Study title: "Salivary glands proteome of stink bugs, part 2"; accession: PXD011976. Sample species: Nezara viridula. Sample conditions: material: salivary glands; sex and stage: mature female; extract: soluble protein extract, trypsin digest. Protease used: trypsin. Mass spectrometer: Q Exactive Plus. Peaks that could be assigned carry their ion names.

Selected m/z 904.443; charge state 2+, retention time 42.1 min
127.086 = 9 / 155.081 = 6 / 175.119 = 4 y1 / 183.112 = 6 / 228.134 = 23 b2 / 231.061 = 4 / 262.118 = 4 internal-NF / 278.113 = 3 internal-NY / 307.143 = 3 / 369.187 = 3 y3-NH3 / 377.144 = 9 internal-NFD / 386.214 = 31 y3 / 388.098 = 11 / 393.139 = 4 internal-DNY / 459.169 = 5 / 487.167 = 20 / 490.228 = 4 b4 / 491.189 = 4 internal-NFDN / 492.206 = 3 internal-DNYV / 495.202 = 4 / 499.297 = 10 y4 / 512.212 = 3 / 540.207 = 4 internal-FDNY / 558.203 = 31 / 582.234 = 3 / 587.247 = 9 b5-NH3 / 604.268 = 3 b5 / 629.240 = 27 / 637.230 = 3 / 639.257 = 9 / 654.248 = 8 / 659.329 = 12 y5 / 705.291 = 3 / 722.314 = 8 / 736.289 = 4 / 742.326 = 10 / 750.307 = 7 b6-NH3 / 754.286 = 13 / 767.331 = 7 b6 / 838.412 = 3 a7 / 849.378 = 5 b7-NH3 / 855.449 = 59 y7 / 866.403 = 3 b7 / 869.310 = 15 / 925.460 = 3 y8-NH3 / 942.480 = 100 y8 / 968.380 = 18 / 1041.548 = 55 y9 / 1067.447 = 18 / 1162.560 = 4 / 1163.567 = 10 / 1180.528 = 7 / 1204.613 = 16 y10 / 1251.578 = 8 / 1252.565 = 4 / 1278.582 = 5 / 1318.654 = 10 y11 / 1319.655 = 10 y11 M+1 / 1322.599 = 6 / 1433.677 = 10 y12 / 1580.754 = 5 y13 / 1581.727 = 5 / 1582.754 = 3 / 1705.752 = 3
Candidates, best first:
  INFDNYVSPVC[Carbamidomethyl]LPNR - 0.99
Modified residues: carbamidomethylation on C11; Intensity explained: 58%; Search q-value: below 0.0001; Protein match: Peptidase S1 domain-containing protein (NEZAVI_LOCUS10084, A0A9P0HFL5); Taxon: Nezara viridula; Measured neutral mass: 1806.871 Da